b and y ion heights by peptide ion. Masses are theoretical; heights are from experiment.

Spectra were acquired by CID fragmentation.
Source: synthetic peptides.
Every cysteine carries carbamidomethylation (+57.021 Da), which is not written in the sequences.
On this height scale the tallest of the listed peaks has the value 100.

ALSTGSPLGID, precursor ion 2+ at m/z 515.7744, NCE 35
959.504 1 (y10)
897.504 25 (b10)
846.420 100 (y9)
784.420 6 (b9)
759.388 14 (y8)
727.398 4 (b8)
658.341 7 (y7)
614.314 1 (b7)
601.319 1 (y6)
430.230 2 (b5)
417.234 6 (y4)
373.208 3 (b4)
304.150 7 (y3)
272.160 8 (b3)
247.129 3 (y2)
185.128 21 (b2)

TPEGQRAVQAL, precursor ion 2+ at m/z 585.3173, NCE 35
1068.580 1 (y10)
1038.533 4 (b10)
971.527 12 (y9)
967.496 25 (b9)
842.484 22 (y8)
839.437 67 (b8)
785.463 4 (y7)
740.369 15 (b7)
669.331 10 (b6)
657.404 10 (y6)
534.793 41 (y10(2+))
519.770 100 (b10(2+))
513.230 5 (b5)
501.303 3 (y5)
486.267 4 (y9(2+))
484.251 82 (b9(2+))
430.266 3 (y4)
420.222 9 (b8(2+))
393.235 1 (y7(2+))
385.172 4 (b4)
370.688 4 (b7(2+))
335.169 1 (b6(2+))
331.198 14 (y3)
329.206 1 (y6(2+))
328.150 7 (b3)
203.139 8 (y2)
199.108 6 (b2)

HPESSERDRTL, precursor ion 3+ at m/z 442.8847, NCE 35
789.421 1 (y6)
667.268 1 (b6)
660.379 1 (y5)
595.294 100 (y10(2+))
547.752 4 (b9(2+))
546.768 8 (y9(2+))
538.226 1 (b5)
504.278 1 (y4)
482.246 9 (y8(2+))
469.702 1 (b8(2+))
451.194 1 (b4)
412.188 1 (b7(2+))
395.214 1 (y6(2+))
389.251 3 (y3)
364.162 1 (b3)
330.693 3 (y5(2+))
235.119 4 (b2)
233.150 1 (y2)

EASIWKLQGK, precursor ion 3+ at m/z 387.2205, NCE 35
828.461 1 (b7)
759.451 1 (y6)
587.282 1 (b5)
573.372 1 (y5)
515.806 1 (y9(2+))
507.274 1 (b9(2+))
480.287 10 (y8(2+))
478.764 1 (b8(2+))
445.277 3 (y4)
436.771 13 (y7(2+))
414.734 1 (b7(2+))
401.203 1 (b4)
380.229 100 (y6(2+))
358.192 1 (b6(2+))
332.193 6 (y3)
288.119 4 (b3)
287.190 28 (y5(2+))
223.142 1 (y4(2+))
204.134 1 (y2)
201.087 1 (b2)
166.600 1 (y3(2+))
147.113 1 (y1)

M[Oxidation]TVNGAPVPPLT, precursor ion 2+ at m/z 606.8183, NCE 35
1093.571 1 (b11)
1065.594 1 (y11)
980.487 1 (b10)
964.546 2 (y10)
883.434 3 (b9)
865.478 5 (y9)
786.381 100 (b8)
751.435 6 (y8)
694.413 3 (y7)
687.313 1 (b7)
623.376 4 (y6)
590.260 18 (b6)
526.324 1 (y5)
519.223 3 (b5)
462.202 6 (b4)
427.255 78 (y4)
348.159 6 (b3)
330.202 1 (y3)
249.090 7 (b2)
233.150 1 (y2)

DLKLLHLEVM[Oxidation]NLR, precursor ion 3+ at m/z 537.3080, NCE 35
1253.703 1 (y10)
1208.671 1 (b10)
1140.619 1 (y9)
1061.635 1 (b9)
1027.535 2 (y8)
962.567 3 (b8)
890.476 26 (y7)
833.524 5 (b7)
777.392 55 (y6)
747.945 4 (y12(2+))
720.440 52 (b6)
718.403 7 (b12(2+))
691.403 100 (y11(2+))
661.860 3 (b11(2+))
648.350 57 (y5)
627.355 65 (y10(2+))
604.839 4 (b10(2+))
583.381 13 (b5)
570.813 33 (y9(2+))
549.281 25 (y4)
531.321 19 (b9(2+))
514.271 48 (y8(2+))
481.787 52 (b8(2+))
470.297 11 (b4)
445.742 38 (y7(2+))
417.266 26 (b7(2+))
402.246 12 (y3)
389.200 1 (y6(2+))
360.724 43 (b6(2+))
357.213 4 (b3)
324.679 14 (y5(2+))
292.194 1 (b5(2+))
288.203 4 (y2)
275.144 2 (y4(2+))
229.118 13 (b2)
179.110 1 (b3(2+))
175.119 3 (y1)

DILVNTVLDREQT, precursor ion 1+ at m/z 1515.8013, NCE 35
1400.774 100 (y12)
1396.743 16 (b12)
1287.690 4 (y11)
1268.684 13 (b11)
1174.606 3 (y10)
1139.642 10 (b10)
1075.538 3 (y9)
983.541 1 (b9)
961.495 4 (y8)
868.514 1 (b8)
860.447 2 (y7)
761.379 1 (y6)
755.430 1 (b7)
656.361 1 (b6)
648.295 2 (y5)
555.314 1 (b5)
533.268 31 (y4)
441.271 1 (b4)

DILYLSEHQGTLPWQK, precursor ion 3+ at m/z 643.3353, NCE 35
1370.695 2 (b12)
1257.611 1 (b11)
1223.617 1 (y10)
1156.563 1 (b10)
1099.542 1 (b9)
1094.574 1 (y9)
971.483 1 (b8)
957.515 1 (y8)
906.986 1 (y15(2+))
891.446 5 (b15(2+))
850.444 100 (y14(2+))
834.424 1 (b7)
829.457 4 (y7)
827.417 1 (b14(2+))
793.902 52 (y13(2+))
772.435 3 (y6)
712.370 28 (y12(2+))
705.382 2 (b6)
685.851 8 (b12(2+))
671.388 5 (y5)
655.828 17 (y11(2+))
629.309 10 (b11(2+))
618.350 8 (b5)
612.312 5 (y10(2+))
578.785 6 (b10(2+))
558.303 18 (y4)
550.275 2 (b9(2+))
547.791 4 (y9(2+))
505.266 8 (b4)
486.245 1 (b8(2+))
479.261 1 (y8(2+))
461.251 1 (y3)
415.232 1 (y7(2+))
386.721 1 (y6(2+))
342.202 11 (b3)
336.197 1 (y5(2+))
279.655 1 (y4(2+))
275.171 1 (y2)
231.129 1 (y3(2+))
229.118 11 (b2)

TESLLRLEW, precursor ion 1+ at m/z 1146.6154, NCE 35
1045.568 4 (y8)
942.525 67 (b8)
916.525 100 (y7)
829.493 5 (y6)
813.483 10 (b7)
716.409 5 (y5)
700.399 30 (b6)
603.325 2 (y4)
544.298 3 (b5)
447.224 1 (y3)
431.214 2 (b4)

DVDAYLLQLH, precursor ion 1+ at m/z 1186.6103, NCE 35
1071.583 25 (y9)
1031.541 100 (b9)
972.515 8 (y8)
918.457 49 (b8)
857.488 34 (y7)
790.398 66 (b7)
786.451 8 (y6)
677.314 42 (b6)
623.388 18 (y5)
564.230 11 (b5)
510.303 13 (y4)
401.167 5 (b4)
397.219 7 (y3)

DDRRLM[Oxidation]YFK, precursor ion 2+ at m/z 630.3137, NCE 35
1144.593 1 (y8)
1113.515 1 (b8)
1029.566 1 (y7)
966.446 1 (b7)
873.465 2 (y6)
803.383 1 (b6)
717.364 2 (y5)
656.347 1 (b5)
604.280 3 (y4)
572.800 43 (y8(2+))
557.261 17 (b8(2+))
543.263 6 (b4)
515.287 100 (y7(2+))
483.727 55 (b7(2+))
457.245 3 (y3)
437.236 1 (y6(2+))
402.195 2 (b6(2+))
387.162 1 (b3)
359.186 1 (y5(2+))
294.181 1 (y2)
272.135 1 (b4(2+))
231.061 1 (b2)

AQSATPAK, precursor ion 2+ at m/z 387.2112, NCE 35
702.378 1 (y7)
627.310 2 (b7)
574.320 100 (y6)
556.273 4 (b6)
487.287 9 (y5)
459.220 4 (b5)
416.250 5 (y4)
358.172 4 (b4)
351.693 10 (y7(2+))
315.203 7 (y3)
287.135 5 (b3)
244.147 1 (y5(2+))
218.150 1 (y2)
208.629 1 (y4(2+))
200.103 38 (b2)
147.113 1 (y1)

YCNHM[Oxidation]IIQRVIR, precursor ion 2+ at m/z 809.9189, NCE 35
1444.719 100 (b11)
1331.635 11 (b10)
1232.566 11 (b9)
1181.694 2 (y9)
1076.465 7 (b8)
1044.635 9 (y8)
948.407 21 (b7)
897.599 18 (y7)
835.323 10 (b6)
728.387 38 (y11(2+))
722.238 28 (b5)
671.431 26 (y5)
666.321 84 (b10(2+))
648.372 22 (y10(2+))
616.787 44 (b9(2+))
591.350 16 (y9(2+))
575.203 38 (b4)
543.373 20 (y4)
538.736 16 (b8(2+))
474.707 11 (b7(2+))
449.303 25 (y7(2+))
438.144 1 (b3)
418.165 5 (b6(2+))
387.271 22 (y3)
324.101 10 (b2)
288.203 3 (y2)

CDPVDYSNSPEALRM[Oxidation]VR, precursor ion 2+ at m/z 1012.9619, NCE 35
1850.805 1 (b16)
1604.701 1 (b14)
1553.738 1 (y13)
1448.600 1 (b13)
1438.711 1 (y12)
1264.479 1 (b11)
1188.615 1 (y10)
1074.572 1 (y9)
1038.383 1 (b9)
987.540 1 (y8)
951.351 1 (b8)
932.947 1 (y16(2+))
925.906 1 (b16(2+))
890.488 1 (y7)
875.433 100 (y15(2+))
837.308 1 (b7)
777.372 1 (y13(2+))
761.445 2 (y6)
750.276 1 (b6)
719.859 31 (y12(2+))
690.408 1 (y5)
638.327 1 (y11(2+))
594.811 1 (y10(2+))
587.213 1 (b5)
577.324 1 (y4)
537.790 1 (y9(2+))
472.186 1 (b4)
421.223 1 (y3)
373.118 1 (b3)